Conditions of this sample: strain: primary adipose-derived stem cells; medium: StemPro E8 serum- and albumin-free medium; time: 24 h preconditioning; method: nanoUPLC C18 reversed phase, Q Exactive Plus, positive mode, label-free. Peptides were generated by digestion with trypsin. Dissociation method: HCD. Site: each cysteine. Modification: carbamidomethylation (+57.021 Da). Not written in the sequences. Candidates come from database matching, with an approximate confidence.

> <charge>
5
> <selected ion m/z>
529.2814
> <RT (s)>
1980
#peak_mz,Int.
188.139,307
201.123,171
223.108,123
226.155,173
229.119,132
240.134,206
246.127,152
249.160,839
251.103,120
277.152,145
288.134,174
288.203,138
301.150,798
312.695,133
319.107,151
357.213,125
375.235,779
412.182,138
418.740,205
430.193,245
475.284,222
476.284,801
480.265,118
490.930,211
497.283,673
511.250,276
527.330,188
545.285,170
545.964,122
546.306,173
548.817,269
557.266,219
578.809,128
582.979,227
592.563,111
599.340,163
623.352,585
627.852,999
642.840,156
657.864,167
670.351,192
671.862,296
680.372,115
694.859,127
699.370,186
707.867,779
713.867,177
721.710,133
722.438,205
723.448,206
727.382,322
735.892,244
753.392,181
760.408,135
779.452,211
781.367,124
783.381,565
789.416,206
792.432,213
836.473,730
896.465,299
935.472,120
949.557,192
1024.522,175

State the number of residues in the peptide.
It has 21 residues.

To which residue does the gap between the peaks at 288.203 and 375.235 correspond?
Observed 87.032, residue mass 87.032, matched to serine (S).

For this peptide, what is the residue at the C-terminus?
That is arginine (R).

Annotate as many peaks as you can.
a2 (249.160), b2 (277.152), y2 (288.203), y3 (375.235), y4 (476.284), int SVHR (480.265), b14+++ (582.979), y5 (623.352), y17+++ (727.382), y18+++ (760.408), y6 (783.381), y19+++ (789.416), y7 (896.465), y15-NH3++ (935.472), y8 (1024.522)

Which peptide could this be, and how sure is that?
1. LYSVHRPVKQCIHQLCFTSLR [confident]

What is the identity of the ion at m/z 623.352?
Ion: y5. m/z: 623.352. Corresponds to the last 5 residues (FTSLR), charge 1+.

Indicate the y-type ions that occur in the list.
y2, y3, y4, y5, y6, y7, y8, y17, y18 and y19.

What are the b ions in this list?
b2 and b14.